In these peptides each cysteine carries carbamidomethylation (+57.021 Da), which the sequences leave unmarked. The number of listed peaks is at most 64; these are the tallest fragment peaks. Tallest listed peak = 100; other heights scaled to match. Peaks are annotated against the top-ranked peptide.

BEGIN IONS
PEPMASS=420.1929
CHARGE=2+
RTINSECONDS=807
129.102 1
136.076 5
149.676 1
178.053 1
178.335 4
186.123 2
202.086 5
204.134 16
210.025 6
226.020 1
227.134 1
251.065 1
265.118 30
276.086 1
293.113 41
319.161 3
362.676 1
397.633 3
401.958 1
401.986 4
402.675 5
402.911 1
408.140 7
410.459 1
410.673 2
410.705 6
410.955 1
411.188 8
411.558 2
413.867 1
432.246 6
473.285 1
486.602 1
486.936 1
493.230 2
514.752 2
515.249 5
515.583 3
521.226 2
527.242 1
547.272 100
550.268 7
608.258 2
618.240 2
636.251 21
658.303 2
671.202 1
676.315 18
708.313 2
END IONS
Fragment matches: 204.134 = y2 | 319.161 = y3 | 432.246 = y4 | 547.272 = y5 | 676.315 = y6 | 293.113 = b2 | 408.140 = b3 | 521.226 = b4 | 636.251 = b5 | 129.102 = y1-H2O | 186.123 = y2-H2O | 658.303 = y6-H2O | 618.240 = b5-H2O | 265.118 = a2 | 493.230 = a4 | 608.258 = a5 | 411.188 = precursor-H2O++ | 136.076 = immonium Y
Peptide: YEDLDGK - 0.99
PTMs: none | Monoisotopic mass: 838.3709 Da | Mass error: +0.5 ppm | Share of listed intensity explained: 78% | Cleavages seen: 5 of 6 | Observed mass: 838.371 Da | Stretches of unproven order: G6-K7

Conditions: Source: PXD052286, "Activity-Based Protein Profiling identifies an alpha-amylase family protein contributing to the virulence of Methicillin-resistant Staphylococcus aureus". Species of origin: Staphylococcus aureus. Sample conditions: strain: USA300 JE2; material: cells; medium: tryptic soy agar with 100 mM MgCl2; time: 24 h growth; extract: streptavidin enrichment of probe-labelled proteins. enzyme=trypsin. Data were collected with CID fragmentation on LTQ Orbitrap.